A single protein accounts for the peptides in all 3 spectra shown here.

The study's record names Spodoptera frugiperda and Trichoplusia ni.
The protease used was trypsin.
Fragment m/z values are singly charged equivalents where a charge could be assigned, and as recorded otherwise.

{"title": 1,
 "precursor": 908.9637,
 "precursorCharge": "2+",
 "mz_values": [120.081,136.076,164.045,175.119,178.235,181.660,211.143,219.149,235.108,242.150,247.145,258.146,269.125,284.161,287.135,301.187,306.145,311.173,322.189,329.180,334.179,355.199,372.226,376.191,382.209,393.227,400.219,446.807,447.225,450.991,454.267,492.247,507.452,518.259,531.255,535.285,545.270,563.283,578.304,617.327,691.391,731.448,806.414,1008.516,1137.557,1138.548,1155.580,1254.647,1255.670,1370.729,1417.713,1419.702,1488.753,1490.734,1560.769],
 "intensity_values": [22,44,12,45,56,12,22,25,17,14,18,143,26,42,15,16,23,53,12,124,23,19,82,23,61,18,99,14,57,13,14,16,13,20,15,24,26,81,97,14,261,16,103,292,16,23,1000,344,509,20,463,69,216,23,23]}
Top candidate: SGLAAYVFTTDLGQAFR
Match probability: 0.99
Fragment assignments:
ion	m/z
F immonium	120.081
Y immonium	136.076
y1+	175.119
int(VF-CO)	219.149
int(AY)	235.108
int(GLA)	242.150
int(VF)	247.145
b3+	258.146
a4+	301.187
int(AAY)	306.145
b4-H2O+	311.173
y2+	322.189
b4+	329.180
int(AYV)	334.179
a5+	372.226
b5-H2O+	382.209
y3+	393.227
b5+	400.219
a6+	535.285
b6-H2O+	545.270
b6+	563.283
y5+	578.304
y6+	691.391
y7+	806.414
y9+	1008.516
y10-H2O+	1137.557
y10-NH3+	1138.548
y10+	1155.580
y11+	1254.647
y12+	1417.713
y13+	1488.753

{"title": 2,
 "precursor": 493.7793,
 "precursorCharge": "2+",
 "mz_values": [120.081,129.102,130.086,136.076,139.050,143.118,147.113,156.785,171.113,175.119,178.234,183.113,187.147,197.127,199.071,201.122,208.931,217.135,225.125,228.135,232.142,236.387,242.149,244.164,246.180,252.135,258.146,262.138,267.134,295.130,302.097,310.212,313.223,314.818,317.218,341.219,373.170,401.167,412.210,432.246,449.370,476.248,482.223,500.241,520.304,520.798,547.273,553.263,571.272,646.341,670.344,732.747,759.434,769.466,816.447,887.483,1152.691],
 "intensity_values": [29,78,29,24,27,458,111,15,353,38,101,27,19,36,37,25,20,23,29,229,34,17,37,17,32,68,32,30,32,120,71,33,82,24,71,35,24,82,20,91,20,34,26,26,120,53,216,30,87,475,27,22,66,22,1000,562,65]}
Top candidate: VAGLVDDAVK
Match probability: 0.99
Fragment assignments:
ion	m/z
y1-H2O+	129.102
y1-NH3+	130.086
a2+	143.118
y1+	147.113
b2+	171.113
b3+	228.135
int(AGL)	242.149
y2+	246.180
int(DDA)	302.097
a4+	313.223
y3+	317.218
b4+	341.219
int(VDDA)	401.167
y4+	432.246
y5+	547.273
y6+	646.341
b7+	670.344
y8+	816.447
y9+	887.483

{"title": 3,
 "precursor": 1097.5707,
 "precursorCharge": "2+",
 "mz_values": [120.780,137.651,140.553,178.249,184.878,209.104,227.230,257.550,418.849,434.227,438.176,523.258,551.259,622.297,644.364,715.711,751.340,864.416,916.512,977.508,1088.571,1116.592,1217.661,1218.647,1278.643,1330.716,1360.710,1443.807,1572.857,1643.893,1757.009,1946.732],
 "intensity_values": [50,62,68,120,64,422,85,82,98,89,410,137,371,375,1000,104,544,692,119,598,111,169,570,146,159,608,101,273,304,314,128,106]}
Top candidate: HANDLAEIITAESGKPLSEAK
Match probability: 0.99
Fragment assignments:
ion	m/z
b2+	209.104
y4+	434.227
b4+	438.176
b5+	551.259
b6+	622.297
y6+	644.364
b7+	751.340
b8+	864.416
y9+	916.512
b9+	977.508
p-H2O++	1088.571
y11+	1116.592
b12+	1278.643
y13+	1330.716
y14+	1443.807
y15+	1572.857
y16+	1643.893

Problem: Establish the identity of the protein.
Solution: Succinate-semialdehyde dehydrogenase, mitochondrial (LOC113497954, A0A7E5VZ48, Trichoplusia ni).

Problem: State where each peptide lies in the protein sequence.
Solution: HANDLAEIITAESGKPLSEAK (102-122), VAGLVDDAVK (360-369), SGLAAYVFTTDLGQAFR (433-449).

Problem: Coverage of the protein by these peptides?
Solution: The peptides include 48 of the 506 residues of the protein (9%).